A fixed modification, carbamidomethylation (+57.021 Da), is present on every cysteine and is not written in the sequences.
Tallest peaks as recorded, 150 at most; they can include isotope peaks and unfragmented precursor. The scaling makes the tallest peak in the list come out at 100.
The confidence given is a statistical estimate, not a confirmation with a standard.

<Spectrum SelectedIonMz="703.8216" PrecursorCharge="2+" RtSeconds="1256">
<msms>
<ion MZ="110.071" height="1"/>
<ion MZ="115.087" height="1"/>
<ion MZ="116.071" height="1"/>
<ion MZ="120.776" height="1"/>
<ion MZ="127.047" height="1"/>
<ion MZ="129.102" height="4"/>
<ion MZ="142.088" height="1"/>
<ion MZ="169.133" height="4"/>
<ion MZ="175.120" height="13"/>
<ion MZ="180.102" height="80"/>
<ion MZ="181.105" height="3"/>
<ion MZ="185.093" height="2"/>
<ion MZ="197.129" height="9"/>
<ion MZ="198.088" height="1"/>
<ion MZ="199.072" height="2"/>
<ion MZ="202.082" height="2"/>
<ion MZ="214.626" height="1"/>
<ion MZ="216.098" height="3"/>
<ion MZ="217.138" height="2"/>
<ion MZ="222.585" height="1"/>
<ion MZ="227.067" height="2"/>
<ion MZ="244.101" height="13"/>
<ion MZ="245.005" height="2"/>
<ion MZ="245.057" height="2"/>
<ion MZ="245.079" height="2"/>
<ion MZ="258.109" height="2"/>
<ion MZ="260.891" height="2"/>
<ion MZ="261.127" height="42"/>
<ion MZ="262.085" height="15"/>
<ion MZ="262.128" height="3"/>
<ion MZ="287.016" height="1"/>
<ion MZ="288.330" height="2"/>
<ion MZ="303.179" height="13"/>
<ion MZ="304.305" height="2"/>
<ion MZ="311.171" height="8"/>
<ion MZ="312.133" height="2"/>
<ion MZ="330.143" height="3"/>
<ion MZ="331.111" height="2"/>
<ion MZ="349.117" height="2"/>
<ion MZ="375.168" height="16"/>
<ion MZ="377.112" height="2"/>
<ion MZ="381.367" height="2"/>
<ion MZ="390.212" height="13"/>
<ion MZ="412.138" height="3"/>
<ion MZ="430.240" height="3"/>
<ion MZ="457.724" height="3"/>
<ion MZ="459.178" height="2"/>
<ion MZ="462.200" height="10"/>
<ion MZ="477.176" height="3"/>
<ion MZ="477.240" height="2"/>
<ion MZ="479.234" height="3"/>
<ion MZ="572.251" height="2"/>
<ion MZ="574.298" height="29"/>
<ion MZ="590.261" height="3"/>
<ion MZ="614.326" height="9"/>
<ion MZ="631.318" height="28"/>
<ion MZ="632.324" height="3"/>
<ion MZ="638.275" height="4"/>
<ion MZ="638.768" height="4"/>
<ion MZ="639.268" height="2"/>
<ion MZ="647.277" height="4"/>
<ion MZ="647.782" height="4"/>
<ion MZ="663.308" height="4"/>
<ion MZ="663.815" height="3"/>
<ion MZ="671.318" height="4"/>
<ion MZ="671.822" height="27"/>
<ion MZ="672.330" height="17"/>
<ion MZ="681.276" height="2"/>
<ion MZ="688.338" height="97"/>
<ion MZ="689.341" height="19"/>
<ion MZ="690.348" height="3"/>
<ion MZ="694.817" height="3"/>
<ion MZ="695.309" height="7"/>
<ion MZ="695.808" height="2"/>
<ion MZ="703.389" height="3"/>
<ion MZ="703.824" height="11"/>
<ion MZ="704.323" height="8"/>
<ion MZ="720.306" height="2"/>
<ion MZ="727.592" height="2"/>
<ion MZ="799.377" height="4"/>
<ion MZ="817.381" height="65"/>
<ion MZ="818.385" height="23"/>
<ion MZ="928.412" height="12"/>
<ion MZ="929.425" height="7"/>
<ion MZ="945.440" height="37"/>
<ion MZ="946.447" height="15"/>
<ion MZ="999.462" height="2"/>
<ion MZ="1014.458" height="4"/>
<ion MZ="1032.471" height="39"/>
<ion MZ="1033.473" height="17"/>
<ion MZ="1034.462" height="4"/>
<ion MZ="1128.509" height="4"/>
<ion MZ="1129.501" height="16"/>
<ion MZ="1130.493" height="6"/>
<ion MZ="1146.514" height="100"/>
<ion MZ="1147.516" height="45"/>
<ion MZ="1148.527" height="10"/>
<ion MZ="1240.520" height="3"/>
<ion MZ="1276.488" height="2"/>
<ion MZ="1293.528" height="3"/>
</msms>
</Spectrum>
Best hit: IM(+15.99)NSQEGGPSSQR, near certain, 99%
Modifications: oxidation on M2
Molecular formula: C54H91N19O23S
Monoisotopic mass: 1405.6256 Da
Mass error: +2.2 ppm
Source protein: Ena/VASP-like protein (EVL, Q9UI08)
Position in protein: 111-123
Taxon: Homo sapiens
Residues whose order the peaks leave open: none
Peak annotations:
- y1, 175.120
- internal PS, 185.093
- b2-CH4SO, 197.129
- internal SQ-H2O, 198.088
- internal NS, 202.082
- internal SQ, 216.098
- internal QE, 258.109
- b2, 261.127
- internal M(+15.99)N, 262.085
- b2 isotope, 262.128
- y2, 303.179
- b3-CH4SO, 311.171
- internal NSQ, 330.143
- internal M(+15.99)NS, 349.117
- b3, 375.168
- y3, 390.212
- b4, 462.200
- internal M(+15.99)NSQ, 477.176
- y4, 477.240
- b5-H2O, 572.251
- y5, 574.298
- b5, 590.261
- y6, 631.318
- y6 isotope, 632.324
- y12-H2O++, 638.275
- y12-NH3++, 638.768
- y12-NH3++ isotope, 639.268
- y12++, 647.277
- y12++ isotope, 647.782
- y7-NH3, 671.318
- parent-CH4SO++, 671.822
- parent-CH4SO++ isotope, 672.330
- y7, 688.338
- y7 isotope, 689.341
- y7 2nd isotope, 690.348
- parent-H2O++, 694.817
- parent-NH3++, 695.309
- parent-NH3++ isotope, 695.808
- parent++, 703.824
- parent++ isotope, 704.323
- y8-H2O, 799.377
- y8, 817.381
- y8 isotope, 818.385
- y9-NH3, 928.412
- y9, 945.440
- y9 isotope, 946.447
- y10-H2O, 1014.458
- y10, 1032.471
- y10 isotope, 1033.473
- y11-H2O, 1128.509
- y11-NH3, 1129.501
- y11, 1146.514
- y11 isotope, 1147.516
- y11 2nd isotope, 1148.527

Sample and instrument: Sample from Homo sapiens. The peptide ions were fragmented by HCD.